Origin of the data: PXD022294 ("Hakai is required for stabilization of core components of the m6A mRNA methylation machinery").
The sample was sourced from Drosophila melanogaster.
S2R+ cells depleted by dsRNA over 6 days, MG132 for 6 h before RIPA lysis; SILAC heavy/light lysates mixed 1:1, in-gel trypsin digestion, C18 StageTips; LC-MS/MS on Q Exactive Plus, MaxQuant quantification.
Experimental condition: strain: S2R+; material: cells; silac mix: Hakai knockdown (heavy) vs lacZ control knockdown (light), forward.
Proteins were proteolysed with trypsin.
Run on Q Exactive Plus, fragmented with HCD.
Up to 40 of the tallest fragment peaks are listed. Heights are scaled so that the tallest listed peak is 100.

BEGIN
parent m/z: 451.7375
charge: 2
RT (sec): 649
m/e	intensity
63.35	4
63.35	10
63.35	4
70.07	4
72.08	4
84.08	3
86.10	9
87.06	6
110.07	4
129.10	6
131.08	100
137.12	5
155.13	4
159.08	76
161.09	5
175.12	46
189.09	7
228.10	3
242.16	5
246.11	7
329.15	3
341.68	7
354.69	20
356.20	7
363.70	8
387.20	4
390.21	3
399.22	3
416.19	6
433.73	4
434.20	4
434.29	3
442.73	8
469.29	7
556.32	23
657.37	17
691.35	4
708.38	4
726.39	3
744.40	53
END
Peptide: SASTSLNSK(+8)
P(correct): 99%
Other contenders: none
Theoretical neutral mass: 901.4596 Da | Error: +0.9 ppm | Intensity explained: 71% | Observed mass: 901.460 Da | Order not fixed by the main ion series: S1-A2
Peak labels:
- Imm-L/I, 86.10
- Imm-N, 87.06
- a2, 131.08
- y1-18, 137.12
- y1, 155.13
- b2, 159.08
- int. ST-28, 161.09
- int. ST, 189.09
- b3-18, 228.10
- y2, 242.16
- b3, 246.11
- b4-18, 329.15
- y3, 356.20
- y7-18^2+, 363.70
- y8-18^2+, 399.22
- parent-18^2+, 442.73
- y4, 469.29
- y5, 556.32
- y6, 657.37
- y7-18, 726.39
- y7, 744.40